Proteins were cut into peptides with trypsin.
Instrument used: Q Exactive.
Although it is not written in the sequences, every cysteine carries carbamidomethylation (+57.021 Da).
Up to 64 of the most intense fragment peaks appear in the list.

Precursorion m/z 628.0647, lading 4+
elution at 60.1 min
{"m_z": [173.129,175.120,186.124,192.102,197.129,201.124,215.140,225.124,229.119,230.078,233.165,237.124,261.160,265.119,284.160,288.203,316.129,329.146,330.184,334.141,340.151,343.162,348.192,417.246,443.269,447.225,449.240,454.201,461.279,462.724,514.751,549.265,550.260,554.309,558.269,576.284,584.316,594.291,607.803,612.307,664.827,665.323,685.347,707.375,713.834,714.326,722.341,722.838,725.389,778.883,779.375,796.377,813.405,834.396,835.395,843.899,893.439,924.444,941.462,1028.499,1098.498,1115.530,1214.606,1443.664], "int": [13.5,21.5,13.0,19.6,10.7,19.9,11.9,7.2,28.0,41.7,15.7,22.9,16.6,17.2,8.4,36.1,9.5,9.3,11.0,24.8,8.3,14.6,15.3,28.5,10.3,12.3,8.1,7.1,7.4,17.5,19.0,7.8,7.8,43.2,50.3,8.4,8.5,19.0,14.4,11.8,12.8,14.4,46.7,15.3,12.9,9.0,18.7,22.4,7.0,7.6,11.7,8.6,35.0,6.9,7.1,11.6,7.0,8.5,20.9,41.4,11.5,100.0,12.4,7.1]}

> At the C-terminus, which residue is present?
That is arginine (R).

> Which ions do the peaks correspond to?
  175.12 y1
  288.20 y2
  417.25 y3
  554.31 y4
  685.35 y5
  229.12 y5+++
  813.41 y6
  941.46 y7
  1028.50 y8
  514.75 y8++
  1115.53 y9
  558.27 y9++
  1214.61 y10
  607.80 y10++
  664.83 y11++
  1443.66 y12
  722.34 y12++
  778.88 y13++
  265.12 b2
  612.31 b5
  725.39 b6
  796.38 y6-NH3
  924.44 y7-NH3
  462.72 y7-NH3++
  1098.50 y9-NH3
  549.27 y9-H2O++
  713.83 y12-NH3++
  834.40 y14-H2O++
  334.14 b3-H2O
  447.23 b4-H2O
  594.29 b5-H2O
  707.38 b6-H2O
  237.12 a2
  173.13 internal-SI-CO
  201.12 internal-SI
  230.08 internal-DN
  233.17 internal-IF-CO
  261.16 internal-IF
  329.15 internal-DNV
  330.18 internal-SIF-H2O
  343.16 internal-IDN
  348.19 internal-SIF
  449.24 internal-TSIF
  461.28 internal-SIFI
  665.32 y11++ iso1
  722.84 y12++ iso1

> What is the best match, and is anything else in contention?
YTSIFIVEIDNVSSQQMHEIR
Confidence: high
Also possible: nothing close

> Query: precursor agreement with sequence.
The m/z should be 628.0652 in theory, so the error is -0.9 ppm.

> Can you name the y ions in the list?
y1, y2, y3, y4, y5, y6, y7, y8, y9, y10, y11, y12 and y13.

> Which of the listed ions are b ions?
b2, b5 and b6.

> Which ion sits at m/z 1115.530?
That's y9 at m/z 1115.530, in other words the last 9 residues (SSQQMHEIR), charge 1+.